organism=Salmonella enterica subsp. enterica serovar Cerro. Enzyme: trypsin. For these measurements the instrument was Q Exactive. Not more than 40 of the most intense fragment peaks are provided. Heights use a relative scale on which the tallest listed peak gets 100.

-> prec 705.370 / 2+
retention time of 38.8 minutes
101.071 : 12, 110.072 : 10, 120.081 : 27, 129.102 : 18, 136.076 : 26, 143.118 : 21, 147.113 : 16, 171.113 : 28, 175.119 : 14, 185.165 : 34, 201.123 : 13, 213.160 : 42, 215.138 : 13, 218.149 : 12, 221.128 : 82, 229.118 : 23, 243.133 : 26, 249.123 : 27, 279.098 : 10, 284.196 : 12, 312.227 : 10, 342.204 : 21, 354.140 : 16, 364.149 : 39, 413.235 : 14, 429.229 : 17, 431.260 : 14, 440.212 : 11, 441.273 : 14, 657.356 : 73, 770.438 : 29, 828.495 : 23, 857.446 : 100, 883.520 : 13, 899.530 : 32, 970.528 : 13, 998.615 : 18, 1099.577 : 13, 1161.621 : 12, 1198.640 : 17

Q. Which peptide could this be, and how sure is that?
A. {"TFDYLLPEGGVAK": "confident, 99%"}

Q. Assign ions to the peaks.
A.
120.081	imm F
129.102	y1-H2O
136.076	imm Y
147.113	y1
201.123	y2-NH3
218.149	y2
221.128	a2
249.123	b2
364.149	b3
431.260	y5
440.212	internal PEGGV
657.356	y7
770.438	y8
883.520	y9
1161.621	y11
Likely interfering peptide: IVVELPGIQDTAR [z=2] - y1 175.119, b2 213.160, b3 312.227, b4 441.273, y8 857.446, y9 970.528, y10 1099.577, y11 1198.640